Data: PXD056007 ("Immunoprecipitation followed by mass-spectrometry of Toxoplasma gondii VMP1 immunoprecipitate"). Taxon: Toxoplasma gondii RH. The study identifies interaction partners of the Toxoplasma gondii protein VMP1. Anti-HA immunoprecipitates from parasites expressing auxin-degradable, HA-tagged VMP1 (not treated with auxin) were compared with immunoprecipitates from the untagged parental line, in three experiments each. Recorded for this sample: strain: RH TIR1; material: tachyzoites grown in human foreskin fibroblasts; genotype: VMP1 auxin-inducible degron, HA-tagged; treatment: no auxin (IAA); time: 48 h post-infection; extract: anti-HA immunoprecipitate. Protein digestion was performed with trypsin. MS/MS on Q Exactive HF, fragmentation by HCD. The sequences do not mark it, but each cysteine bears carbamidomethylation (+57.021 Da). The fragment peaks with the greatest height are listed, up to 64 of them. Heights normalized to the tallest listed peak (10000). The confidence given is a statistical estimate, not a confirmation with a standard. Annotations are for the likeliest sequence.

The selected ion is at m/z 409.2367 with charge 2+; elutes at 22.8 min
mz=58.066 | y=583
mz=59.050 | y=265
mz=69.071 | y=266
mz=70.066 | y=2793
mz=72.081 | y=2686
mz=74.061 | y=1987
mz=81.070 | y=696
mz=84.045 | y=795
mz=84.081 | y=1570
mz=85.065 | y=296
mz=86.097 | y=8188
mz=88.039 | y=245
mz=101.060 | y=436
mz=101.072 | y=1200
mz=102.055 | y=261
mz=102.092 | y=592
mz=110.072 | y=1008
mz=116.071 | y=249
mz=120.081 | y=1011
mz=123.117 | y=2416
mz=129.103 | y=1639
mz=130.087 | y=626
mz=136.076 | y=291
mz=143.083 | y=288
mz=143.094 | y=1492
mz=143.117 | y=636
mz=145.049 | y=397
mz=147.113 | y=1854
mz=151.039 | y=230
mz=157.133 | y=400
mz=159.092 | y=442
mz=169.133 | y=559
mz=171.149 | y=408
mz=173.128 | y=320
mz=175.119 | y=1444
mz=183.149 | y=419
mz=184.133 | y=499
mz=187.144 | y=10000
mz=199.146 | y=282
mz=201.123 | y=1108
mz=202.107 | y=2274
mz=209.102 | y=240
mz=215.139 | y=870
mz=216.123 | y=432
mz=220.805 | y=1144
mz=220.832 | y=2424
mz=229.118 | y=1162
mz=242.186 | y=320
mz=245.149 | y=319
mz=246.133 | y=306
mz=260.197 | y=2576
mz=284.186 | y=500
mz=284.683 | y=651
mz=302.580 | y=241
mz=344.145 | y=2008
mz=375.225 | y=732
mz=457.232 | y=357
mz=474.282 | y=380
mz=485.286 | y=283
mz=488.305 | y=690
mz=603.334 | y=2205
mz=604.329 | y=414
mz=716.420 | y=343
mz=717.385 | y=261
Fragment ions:
147.113,y1 +K
260.197,y2 +L
375.225,y3 +D
488.305,y4 +L
603.334,y5 +D
716.420,y6 +L
215.139,b2 +TL
129.103,y1-H2O
130.087,y1-NH3
242.186,y2-H2O
74.061,a1
187.144,a2
201.123,internal-LD-CO
229.118,internal-LD
344.145,internal-DLD
457.232,internal-LDLD
84.081,immonium K-NH3
86.097,immonium L/I
88.039,immonium D
Ranked matches:
1) TLDLDLK	confident
Theoretical neutral mass: 816.4593 Da | Explained intensity: 53% | Source protein: Aspartic protease 3 (ASP3, Q6J6C2) | Residues: 259-265 | Organism: Toxoplasma gondii | Observed mass: 816.459 Da | Order taken from the database: none